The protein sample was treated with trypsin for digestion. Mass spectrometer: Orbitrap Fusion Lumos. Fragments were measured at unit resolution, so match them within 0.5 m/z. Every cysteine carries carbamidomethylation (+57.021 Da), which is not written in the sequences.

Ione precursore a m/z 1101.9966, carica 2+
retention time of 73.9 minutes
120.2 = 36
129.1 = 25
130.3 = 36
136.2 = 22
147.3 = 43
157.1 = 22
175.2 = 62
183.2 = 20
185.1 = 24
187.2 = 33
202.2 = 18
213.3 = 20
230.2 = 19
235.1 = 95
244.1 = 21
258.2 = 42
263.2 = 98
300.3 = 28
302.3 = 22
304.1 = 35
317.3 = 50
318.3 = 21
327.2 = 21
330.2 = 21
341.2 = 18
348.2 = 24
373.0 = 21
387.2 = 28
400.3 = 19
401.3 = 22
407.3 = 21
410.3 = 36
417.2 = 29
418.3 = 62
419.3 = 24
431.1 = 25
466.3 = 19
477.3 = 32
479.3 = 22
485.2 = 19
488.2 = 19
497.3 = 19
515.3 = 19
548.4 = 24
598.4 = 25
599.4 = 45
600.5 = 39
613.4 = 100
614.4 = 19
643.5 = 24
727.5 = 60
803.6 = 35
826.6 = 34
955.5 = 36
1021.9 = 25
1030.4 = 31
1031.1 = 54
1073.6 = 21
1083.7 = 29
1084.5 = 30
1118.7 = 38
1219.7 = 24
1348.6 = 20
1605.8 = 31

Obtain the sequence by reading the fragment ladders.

The precursor ion (m/z 1101.9966, charge 2+) has a neutral mass of 2201.979 Da.

The y ions, taken from the C-terminus, build up from water plus a proton (19.018):
y1 175.2: +156.2 = R
y2 304.1: +128.9 = E
y3 417.2: +113.1 = L/I
y5 613.4: +196.2 = perhaps P + V (order unknown)
y6 727.5: +114.1 = N
y7 826.6: +99.1 = V
y8 955.5: +128.9 = E
y9 1118.7: +163.2 = Y
y10 1219.7: +101.0 = T
y11 1348.6: +128.9 = E
y13 1605.8: +257.2 = perhaps A + W, or C(+57.02) + P, or E + K/Q, or R + T (order unknown)
Difference between MH+ and the last y ion: 597.2 = unidentified residues

From a start of one proton (1.007), the b ions read from the N-terminal end:
b2 263.2: +262.2 = perhaps D + F, or D + M(+15.99), or M + M, or V + Y (order unknown)
b3 410.3: +147.1 = F
b4 497.3: +87.0 = S
b5 598.4: +101.1 = T

Together the steps give [262.2]FST[257.2]ETYEVN[196.2]LER, with each open stretch written as its mass. I and L are not distinguished.

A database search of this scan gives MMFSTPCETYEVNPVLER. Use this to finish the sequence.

MM weighs 262.081, for the gap of 262.2.
PC[+57.0215] weighs 257.083, for the gap of 257.2.
PV weighs 196.121, for the gap of 196.2.
Total: 2201.980 Da calculated, 2201.979 Da from the precursor.

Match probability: 0.99
Marked peaks:
y(1): 175.2
y(2): 304.1
y(3): 417.2
y(5): 613.4
y(6): 727.5
y(7): 826.6
y(8): 955.5
y(9): 1118.7
y(10): 1219.7
y(11): 1348.6
y(13): 1605.8
y(13)++: 803.6
b(2): 263.2
b(3): 410.3
b(4): 497.3
b(5): 598.4
y(1)-H2O: 157.1
y(3)-NH3: 400.3
b(4)-H2O: 479.3
a(2): 235.1
immonium F: 120.2
immonium Y: 136.2
y(5) M+1: 614.4